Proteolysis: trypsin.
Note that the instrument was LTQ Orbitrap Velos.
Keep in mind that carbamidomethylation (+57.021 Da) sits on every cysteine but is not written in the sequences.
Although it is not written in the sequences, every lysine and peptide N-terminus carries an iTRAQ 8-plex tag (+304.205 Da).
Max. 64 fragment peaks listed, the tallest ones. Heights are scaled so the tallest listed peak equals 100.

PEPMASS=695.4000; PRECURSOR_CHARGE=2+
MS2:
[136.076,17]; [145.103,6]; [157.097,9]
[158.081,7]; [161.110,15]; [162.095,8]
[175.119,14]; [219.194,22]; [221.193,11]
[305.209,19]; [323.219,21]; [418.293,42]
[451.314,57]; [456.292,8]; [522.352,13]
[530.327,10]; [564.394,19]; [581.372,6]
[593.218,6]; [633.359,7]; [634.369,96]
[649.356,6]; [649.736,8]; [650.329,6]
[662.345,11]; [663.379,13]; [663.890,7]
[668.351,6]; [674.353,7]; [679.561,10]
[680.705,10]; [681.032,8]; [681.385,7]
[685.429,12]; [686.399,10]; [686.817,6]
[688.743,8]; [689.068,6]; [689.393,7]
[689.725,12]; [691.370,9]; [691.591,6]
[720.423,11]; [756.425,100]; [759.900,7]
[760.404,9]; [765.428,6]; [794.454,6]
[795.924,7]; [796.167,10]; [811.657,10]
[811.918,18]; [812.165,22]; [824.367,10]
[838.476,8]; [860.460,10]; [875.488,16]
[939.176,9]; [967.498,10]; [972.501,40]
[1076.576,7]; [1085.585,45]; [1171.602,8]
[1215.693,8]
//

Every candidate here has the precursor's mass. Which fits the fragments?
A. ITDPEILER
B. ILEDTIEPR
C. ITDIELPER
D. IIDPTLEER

(A)
Matching b and y ions: 8 for A, 4 for B, 6 for C and 4 for D.

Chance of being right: 85%
Peaks accounted for: y1 175.119, y4 530.327, y6 756.425, y8 972.501, b1 418.293, b3 634.369, b5 860.460, b8 1215.693, precursor-H2O^2 686.399